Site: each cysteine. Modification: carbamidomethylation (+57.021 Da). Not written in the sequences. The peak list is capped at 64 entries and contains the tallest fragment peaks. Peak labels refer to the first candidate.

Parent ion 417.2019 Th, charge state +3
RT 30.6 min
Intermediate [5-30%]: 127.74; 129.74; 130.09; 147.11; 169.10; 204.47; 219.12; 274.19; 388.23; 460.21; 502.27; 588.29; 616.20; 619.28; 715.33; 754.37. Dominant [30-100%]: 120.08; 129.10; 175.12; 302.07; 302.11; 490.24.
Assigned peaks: 175.12 = y1+ +R | 274.19 = y2+ +V | 388.23 = y3+ +N | 502.27 = y4+ +N | 490.24 = b4+ | 619.28 = b5+ +E | 120.08 = imm(F)
Putative peptide: ARFDEENNVR (secure)
Chemical formula: C51H80N18O19 | Calculated mass: 1248.5847 Da | Mass error: -0.7 ppm | Matched intensity: 40% | Bonds covered: 6 of 9 | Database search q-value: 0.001 | Precursor neutral mass: 1248.584 Da

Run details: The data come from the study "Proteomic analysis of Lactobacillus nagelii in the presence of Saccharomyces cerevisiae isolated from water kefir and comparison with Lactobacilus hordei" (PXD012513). Sample conditions: organism: Liquorilactobacillus hordei; strain: TMW 1.1822; material: whole culture cells; treatment: none (single culture); time: 10 hour; medium: water kefir medium. For digestion, trypsin was used. Run on Q Exactive HF, fragmented with HCD.